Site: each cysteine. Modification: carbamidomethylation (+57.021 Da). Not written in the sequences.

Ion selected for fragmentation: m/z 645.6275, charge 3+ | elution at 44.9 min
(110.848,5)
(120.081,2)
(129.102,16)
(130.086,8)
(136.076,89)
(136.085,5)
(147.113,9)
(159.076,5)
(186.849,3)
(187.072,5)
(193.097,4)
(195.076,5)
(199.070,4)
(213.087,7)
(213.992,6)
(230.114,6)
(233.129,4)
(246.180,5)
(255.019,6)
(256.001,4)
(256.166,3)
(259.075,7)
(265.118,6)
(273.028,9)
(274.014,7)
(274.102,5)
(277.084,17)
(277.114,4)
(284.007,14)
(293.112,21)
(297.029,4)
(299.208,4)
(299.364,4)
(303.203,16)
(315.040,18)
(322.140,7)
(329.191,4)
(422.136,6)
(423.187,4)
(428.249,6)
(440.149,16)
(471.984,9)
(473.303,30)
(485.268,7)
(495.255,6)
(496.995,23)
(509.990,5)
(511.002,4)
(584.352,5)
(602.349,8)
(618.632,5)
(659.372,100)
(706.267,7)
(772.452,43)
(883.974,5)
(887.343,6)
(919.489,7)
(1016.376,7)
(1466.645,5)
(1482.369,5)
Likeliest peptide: TGYESGEYEM[Oxidation]LGEGLGVK - 99%
Modifications: oxidation on M10
Elemental formula: C83H127N19O32S
Error: -0.4 ppm
Share of listed intensity explained: 67%
Backbone bonds with an ion: 11 of 17
Protein's organism: Homo sapiens
Measured neutral mass: 1933.861 Da
Residues the ladder does not order: T1-G2, E4-Y8, G14-L15
Fragment ions: {"659.372": "y7", "136.076": "imm Y", "772.452": "y8", "473.303": "y5", "293.112": "int. YE", "277.084": "int. EM[Oxidation]", "303.203": "y3", "440.149": "int. YEM[Oxidation]", "129.102": "y1-18", "147.113": "y1", "130.086": "y1-17", "602.349": "y6", "919.489": "y9", "259.075": "int. EM[Oxidation]-18", "706.267": "b7-18", "1016.376": "b9", "322.140": "b3", "887.343": "b8", "265.118": "int. YE-28", "422.136": "int. YEM[Oxidation]-18", "159.076": "b2", "187.072": "int. GE", "246.180": "y2", "274.102": "int. ESG"}

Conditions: Biological source: Homo sapiens. Protease: trypsin. Dissociation method: HCD.